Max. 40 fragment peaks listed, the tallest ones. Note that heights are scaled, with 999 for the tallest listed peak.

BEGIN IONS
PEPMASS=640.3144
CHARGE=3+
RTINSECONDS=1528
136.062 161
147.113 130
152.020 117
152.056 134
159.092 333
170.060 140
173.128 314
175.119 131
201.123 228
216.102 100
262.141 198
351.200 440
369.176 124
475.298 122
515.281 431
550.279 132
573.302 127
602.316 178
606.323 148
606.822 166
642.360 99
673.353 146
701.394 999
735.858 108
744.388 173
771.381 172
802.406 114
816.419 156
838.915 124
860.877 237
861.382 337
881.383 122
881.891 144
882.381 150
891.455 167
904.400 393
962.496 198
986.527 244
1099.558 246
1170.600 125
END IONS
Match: WEDQFNLGLDPETARK (confidence 0.90)
Modifications: none
Formula: C85H127N23O28
Calculated monoisotopic mass: 1917.9221 Da
Mass error: -0.4 ppm
Share of listed intensity explained: 31%
Bonds covered: 6 of 15
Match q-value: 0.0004
Organism: Caulobacter vibrioides
Order taken from the database: W1-E2, D3-L7, G8-L9, P11-E12, T13-R15
Fragment annotation: y1 at 147.11; W immonium at 159.09; y6(2+) at 351.20; y4 at 475.30; y6 at 701.39; y14(2+) at 802.41; y7 at 816.42; y9 at 986.53

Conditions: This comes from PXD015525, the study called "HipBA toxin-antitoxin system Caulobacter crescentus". The biological material was derived from Caulobacter vibrioides NA1000. Conditions of this sample: strain: NA1000; material: cells; genotype: wild type; time: exponential phase; medium: PYE; extract: SCX fraction, IMAC phosphopeptide enrichment. The protein sample was treated with trypsin for digestion. Instrument: Q Exactive; fragmentation: HCD.